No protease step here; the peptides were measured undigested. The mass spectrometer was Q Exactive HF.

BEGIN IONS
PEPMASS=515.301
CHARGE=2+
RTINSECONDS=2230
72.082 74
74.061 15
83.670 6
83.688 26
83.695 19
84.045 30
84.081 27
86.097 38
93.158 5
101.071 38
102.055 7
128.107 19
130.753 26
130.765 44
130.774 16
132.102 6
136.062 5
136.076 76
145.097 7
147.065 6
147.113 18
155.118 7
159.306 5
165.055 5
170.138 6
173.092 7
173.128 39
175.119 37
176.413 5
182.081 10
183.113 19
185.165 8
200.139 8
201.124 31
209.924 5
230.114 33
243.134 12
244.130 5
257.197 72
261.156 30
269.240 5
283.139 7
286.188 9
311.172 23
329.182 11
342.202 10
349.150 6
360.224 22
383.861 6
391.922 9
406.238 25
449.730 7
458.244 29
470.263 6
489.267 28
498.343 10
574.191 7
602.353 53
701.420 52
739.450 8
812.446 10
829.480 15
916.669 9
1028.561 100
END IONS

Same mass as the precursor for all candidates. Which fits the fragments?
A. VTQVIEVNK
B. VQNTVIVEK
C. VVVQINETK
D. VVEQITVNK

A; VTQVIEVNK. Match counts for b and y ions: 9 for A, 1 for B, 1 for C and 3 for D.

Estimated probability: 0.99
Marked peaks: [(147.11, "y(1)"), (261.16, "y(2)"), (360.22, "y(3)"), (489.27, "y(4)"), (602.35, "y(5)"), (701.42, "y(6)"), (829.48, "y(7)"), (201.12, "b(2)"), (329.18, "b(3)"), (244.13, "y(2)-17"), (812.45, "y(7)-17"), (406.24, "y(7)-18(2+)"), (183.11, "b(2)-18"), (311.17, "b(3)-18"), (173.13, "a(2)"), (342.20, "int. VIE"), (470.26, "int. QVIE"), (72.08, "Imm-V"), (74.06, "Imm-T"), (84.05, "Imm-E-18"), (84.08, "Imm-K-17"), (86.10, "Imm-L/I"), (101.07, "Imm-Q"), (102.06, "Imm-E")]